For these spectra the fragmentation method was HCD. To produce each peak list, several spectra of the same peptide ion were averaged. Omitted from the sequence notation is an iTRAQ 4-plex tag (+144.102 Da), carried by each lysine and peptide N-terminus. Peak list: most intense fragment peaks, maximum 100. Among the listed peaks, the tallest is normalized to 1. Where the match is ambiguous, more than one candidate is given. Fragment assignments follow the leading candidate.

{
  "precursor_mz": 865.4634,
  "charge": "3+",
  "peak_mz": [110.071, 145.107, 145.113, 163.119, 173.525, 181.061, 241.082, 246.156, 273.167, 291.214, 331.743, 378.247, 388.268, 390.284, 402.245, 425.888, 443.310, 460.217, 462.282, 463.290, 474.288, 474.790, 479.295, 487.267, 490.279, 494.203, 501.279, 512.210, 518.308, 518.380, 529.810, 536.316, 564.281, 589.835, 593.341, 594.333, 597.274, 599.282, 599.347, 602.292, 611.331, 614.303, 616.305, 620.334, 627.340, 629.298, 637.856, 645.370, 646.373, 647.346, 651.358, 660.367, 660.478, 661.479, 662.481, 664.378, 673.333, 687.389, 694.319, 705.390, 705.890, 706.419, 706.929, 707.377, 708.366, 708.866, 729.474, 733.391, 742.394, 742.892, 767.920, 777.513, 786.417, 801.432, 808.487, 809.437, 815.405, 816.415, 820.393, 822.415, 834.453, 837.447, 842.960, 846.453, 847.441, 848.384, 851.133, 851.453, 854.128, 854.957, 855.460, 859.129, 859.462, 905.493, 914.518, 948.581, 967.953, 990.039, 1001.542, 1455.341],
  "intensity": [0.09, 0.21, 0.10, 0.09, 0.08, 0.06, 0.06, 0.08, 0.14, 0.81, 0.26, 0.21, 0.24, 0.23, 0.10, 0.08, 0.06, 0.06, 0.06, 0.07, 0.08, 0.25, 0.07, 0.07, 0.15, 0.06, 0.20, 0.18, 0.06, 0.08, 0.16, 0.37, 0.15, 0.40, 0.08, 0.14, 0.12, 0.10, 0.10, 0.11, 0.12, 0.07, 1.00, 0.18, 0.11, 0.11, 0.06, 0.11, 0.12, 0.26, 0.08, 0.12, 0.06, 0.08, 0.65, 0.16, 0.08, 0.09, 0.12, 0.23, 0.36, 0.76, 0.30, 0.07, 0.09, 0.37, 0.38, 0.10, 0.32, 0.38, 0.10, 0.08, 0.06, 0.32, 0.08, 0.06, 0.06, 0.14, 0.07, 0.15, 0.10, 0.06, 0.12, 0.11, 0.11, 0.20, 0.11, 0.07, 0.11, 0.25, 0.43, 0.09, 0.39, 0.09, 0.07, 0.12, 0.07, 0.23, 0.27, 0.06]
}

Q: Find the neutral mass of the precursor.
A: M = (m/z − 1.00728) × 3 = 2593.368 Da.

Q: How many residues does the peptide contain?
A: 18 residues long.

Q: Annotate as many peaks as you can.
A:
291.21 y1
390.28 y2
662.48 y3
331.74 y3^2
777.51 y4
948.58 y6
474.79 y6^2
589.84 y8^2
647.35 y9^2
990.04 y14^2
273.17 b1
501.28 b3
616.31 b4
673.33 b5
786.42 b6
529.81 b7^2
594.33 b8^2
651.36 b9^2
708.87 b10^2
599.28 b4-NH3
815.41 b12-NH3^2
859.46 precursor-H2O^3
443.31 internal GIK
145.11 whole tag

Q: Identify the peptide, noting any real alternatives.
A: QVEDGIKENDTEGNDKVK [0.99]

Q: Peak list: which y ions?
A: y1, y2, y3, y4, y6, y8, y9 and y14.

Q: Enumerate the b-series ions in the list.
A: b1, b3, b4, b5, b6, b7, b8, b9 and b10.